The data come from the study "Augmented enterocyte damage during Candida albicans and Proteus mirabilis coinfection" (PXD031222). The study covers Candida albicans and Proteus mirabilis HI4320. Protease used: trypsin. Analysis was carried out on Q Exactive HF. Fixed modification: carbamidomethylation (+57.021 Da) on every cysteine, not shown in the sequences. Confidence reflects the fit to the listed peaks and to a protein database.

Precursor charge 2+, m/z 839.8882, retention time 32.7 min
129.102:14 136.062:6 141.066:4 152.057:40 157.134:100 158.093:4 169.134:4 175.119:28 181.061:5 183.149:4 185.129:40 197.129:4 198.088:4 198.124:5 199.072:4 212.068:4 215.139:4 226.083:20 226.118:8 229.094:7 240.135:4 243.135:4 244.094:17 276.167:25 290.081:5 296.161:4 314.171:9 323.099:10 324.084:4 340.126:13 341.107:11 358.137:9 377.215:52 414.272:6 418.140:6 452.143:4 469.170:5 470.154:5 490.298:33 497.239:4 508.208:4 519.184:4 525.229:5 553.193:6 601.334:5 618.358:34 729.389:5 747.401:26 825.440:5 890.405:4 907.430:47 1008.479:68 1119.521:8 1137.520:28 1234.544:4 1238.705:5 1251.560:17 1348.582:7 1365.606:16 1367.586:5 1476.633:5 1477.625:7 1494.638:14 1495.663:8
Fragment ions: y1 at 175.119 | y2 at 276.167 | y3 at 377.215 | y4 at 490.298 | y5 at 618.358 | y6 at 747.401 | y7 at 907.430 | y8 at 1008.479 | y9 at 1137.520 | y10 at 1251.560 | y11 at 1365.606 | y12 at 1494.638 | b2 at 185.129 | b3 at 314.171 | y1-NH3 at 158.093 | y5-NH3 at 601.334 | y6-H2O at 729.389 | y7-NH3 at 890.405 | y10-NH3 at 1234.544 | y11-NH3 at 1348.582 | y12-H2O at 1476.633 | y12-NH3 at 1477.625 | b3-H2O at 296.161 | b5-NH3 at 525.229 | a2 at 157.134 | int. LT-H2O at 197.129 | int. LT at 215.139 | int. EN-H2O at 226.083 | int. NN at 229.094 | int. IE at 243.135 | int. EN at 244.094 | int. CE at 290.081 | int. ENN-H2O at 340.126 | int. ENN at 358.137 | int. CEQ at 418.140 | int. TCEQ at 519.184
Sequence: AIENNETCEQLTTR
Probability: 99%
Modifications: only the fixed ones
Elemental formula: C66H111N21O28S
Monoisotopic mass: 1677.7628 Da
Precursor error: -0.6 ppm
Explained intensity: 78%
Species: Proteus mirabilis
Measured neutral mass: 1677.762 Da
Stretches of unproven order: A1-I2